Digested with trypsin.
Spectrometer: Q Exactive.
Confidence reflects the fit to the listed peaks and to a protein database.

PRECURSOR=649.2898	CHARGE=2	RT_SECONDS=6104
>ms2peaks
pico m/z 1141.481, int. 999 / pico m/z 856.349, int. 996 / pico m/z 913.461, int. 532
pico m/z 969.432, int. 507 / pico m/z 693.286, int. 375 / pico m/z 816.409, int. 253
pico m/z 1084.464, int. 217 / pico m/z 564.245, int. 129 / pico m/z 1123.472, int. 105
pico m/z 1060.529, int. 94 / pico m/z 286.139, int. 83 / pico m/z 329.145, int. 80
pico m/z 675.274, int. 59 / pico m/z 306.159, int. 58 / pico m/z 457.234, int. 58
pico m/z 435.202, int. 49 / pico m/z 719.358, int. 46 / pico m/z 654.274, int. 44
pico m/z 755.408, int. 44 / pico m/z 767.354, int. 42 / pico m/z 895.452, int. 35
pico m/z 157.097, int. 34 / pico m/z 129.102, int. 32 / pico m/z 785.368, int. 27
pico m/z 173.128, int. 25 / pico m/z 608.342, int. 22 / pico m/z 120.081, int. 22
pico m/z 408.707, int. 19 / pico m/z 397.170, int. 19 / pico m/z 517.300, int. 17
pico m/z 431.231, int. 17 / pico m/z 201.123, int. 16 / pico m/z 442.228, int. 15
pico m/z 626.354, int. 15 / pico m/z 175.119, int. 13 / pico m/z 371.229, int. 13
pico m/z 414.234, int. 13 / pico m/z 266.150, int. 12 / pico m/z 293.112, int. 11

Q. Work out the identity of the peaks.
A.
mz,ion
175.119,y1
306.159,y2
435.202,y3
564.245,y4
693.286,y5
856.349,y6
969.432,y7
1084.464,y8
1141.481,y9
157.097,b1
329.145,b3
442.228,b4
675.274,y5-H2O
129.102,a1
414.234,a4
286.139,internal-GDL
293.112,internal-YE

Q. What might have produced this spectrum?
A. (carb)-LGDLYEEEMR - fairly high

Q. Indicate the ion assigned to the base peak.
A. At m/z 1141.481: y9, corresponding to the last 9 residues (GDLYEEEMR), charge 1+.

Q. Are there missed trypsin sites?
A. No missed cleavages.

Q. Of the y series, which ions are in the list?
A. y1, y2, y3, y4, y5, y6, y7, y8 and y9.